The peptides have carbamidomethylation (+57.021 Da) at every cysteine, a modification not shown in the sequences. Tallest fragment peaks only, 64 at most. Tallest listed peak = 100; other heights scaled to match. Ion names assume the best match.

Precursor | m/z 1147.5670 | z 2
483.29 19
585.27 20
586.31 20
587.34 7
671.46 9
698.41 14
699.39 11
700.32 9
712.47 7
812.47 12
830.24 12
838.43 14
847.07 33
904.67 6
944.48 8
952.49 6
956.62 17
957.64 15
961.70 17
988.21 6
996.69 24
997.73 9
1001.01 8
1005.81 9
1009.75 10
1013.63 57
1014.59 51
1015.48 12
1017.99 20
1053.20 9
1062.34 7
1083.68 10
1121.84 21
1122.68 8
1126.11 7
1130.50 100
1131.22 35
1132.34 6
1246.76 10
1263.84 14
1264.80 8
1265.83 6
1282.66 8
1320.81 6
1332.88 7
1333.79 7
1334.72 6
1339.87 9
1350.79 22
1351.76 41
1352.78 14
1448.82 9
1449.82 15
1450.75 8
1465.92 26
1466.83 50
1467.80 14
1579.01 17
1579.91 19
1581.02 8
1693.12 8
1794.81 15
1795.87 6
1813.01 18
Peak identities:
* 483.29 = y4
* 585.27 = b5-H2O
* 586.31 = b5-NH3
* 587.34 = b5-NH3 M+1
* 698.41 = b6-H2O
* 712.47 = y6
* 812.47 = b7-NH3
* 944.48 = b8
* 956.62 = y8
* 996.69 = y9-NH3
* 997.73 = y9-NH3 M+1
* 1013.63 = y9
* 1017.99 = y18^2+
* 1246.76 = y11-NH3
* 1263.84 = y11
* 1320.81 = b12-H2O
* 1332.88 = y12-H2O
* 1333.79 = y12-NH3
* 1334.72 = y12-NH3 M+1
* 1350.79 = y12
* 1448.82 = y13-NH3
* 1465.92 = y13
* 1579.01 = y14
* 1579.91 = y14 M+1
* 1794.81 = b16-NH3
* 1795.87 = b16-NH3 M+1
Peptide candidates:
1. EMLNDLIDSNK(+8)GPFNDNTIK(+8): 90%
Modified residues: a heavy SILAC label on K11 and a heavy SILAC label on K20
Chemical formula: C85[13C]12H156N22[15N]4O35S
Monoisotopic mass: 2293.1231 Da
Precursor error: -1.6 ppm
Bonds covered: 9 of 19
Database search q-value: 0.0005
Observed mass: 2293.119 Da
Residues whose order the peaks leave open: E1-M2, L3-L6, N10-K11, P13-F14, N15-D16, N17-K20

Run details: The sample derives from Staphylococcus aureus subsp. aureus str. Newman. Enzymatic digestion was performed using trypsin. Precursors were fragmented using CID. Expect fragment mass errors of up to 0.5 m/z.